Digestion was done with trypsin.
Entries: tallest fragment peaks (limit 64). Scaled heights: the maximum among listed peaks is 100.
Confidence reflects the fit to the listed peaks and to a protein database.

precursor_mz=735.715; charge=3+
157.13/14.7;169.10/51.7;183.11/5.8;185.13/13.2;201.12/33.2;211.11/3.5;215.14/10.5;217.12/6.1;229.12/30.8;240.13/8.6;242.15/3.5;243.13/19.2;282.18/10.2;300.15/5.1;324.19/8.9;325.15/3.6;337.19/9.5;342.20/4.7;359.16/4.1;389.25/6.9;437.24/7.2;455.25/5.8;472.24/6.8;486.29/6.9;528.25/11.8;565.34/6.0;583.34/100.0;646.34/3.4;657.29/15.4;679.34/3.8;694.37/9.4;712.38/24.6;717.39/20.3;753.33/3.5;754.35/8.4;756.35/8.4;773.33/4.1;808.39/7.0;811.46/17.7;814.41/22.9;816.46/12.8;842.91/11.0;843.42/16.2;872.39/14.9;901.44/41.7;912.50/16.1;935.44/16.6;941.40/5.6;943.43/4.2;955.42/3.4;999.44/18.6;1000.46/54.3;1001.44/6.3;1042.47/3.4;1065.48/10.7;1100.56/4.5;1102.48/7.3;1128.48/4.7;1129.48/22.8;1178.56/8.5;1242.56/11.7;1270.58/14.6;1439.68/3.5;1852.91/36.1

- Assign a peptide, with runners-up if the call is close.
  IAPAPAPDKEDSTTVEPPLEK
Assignment confidence: high, 99%

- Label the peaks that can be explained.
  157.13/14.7 [a2];169.10/51.7 [?];183.11/5.8 [?];185.13/13.2 [b2];201.12/33.2 [?];211.11/3.5 [?];215.14/10.5 [?];217.12/6.1 [?];229.12/30.8 [?];240.13/8.6 [internal-APA];242.15/3.5 [?];243.13/19.2 [?];282.18/10.2 [b3];300.15/5.1 [?];324.19/8.9 [?];325.15/3.6 [?];337.19/9.5 [internal-APAP];342.20/4.7 [?];359.16/4.1 [?];389.25/6.9 [?];437.24/7.2 [internal-EPPL];455.25/5.8 [?];472.24/6.8 [?];486.29/6.9 [y4];528.25/11.8 [?];565.34/6.0 [y5-H2O];583.34/100.0 [y5];646.34/3.4 [?];657.29/15.4 [?];679.34/3.8 [?];694.37/9.4 [y6-H2O];712.38/24.6 [y6];717.39/20.3 [?];753.33/3.5 [?];754.35/8.4 [?];756.35/8.4 [?];773.33/4.1 [?];808.39/7.0 [?];811.46/17.7 [y7];814.41/22.9 [?];816.46/12.8 [?];842.91/11.0 [y15^2+];843.42/16.2 [?];872.39/14.9 [?];901.44/41.7 [?];912.50/16.1 [y8];935.44/16.6 [?];941.40/5.6 [?];943.43/4.2 [?];955.42/3.4 [?];999.44/18.6 [?];1000.46/54.3 [?];1001.44/6.3 [?];1042.47/3.4 [?];1065.48/10.7 [?];1100.56/4.5 [y10];1102.48/7.3 [?];1128.48/4.7 [?];1129.48/22.8 [?];1178.56/8.5 [?];1242.56/11.7 [?];1270.58/14.6 [?];1439.68/3.5 [?];1852.91/36.1 [y17]
Likely co-fragmented peptide: EVLEGADVEYM(ox)AK, charge 2, m/z 735.34; its peaks: b2 at 229.12 | b3 at 342.20 | y4 at 528.25 | y5 at 657.29 | y9 at 999.44 | y10 at 1128.48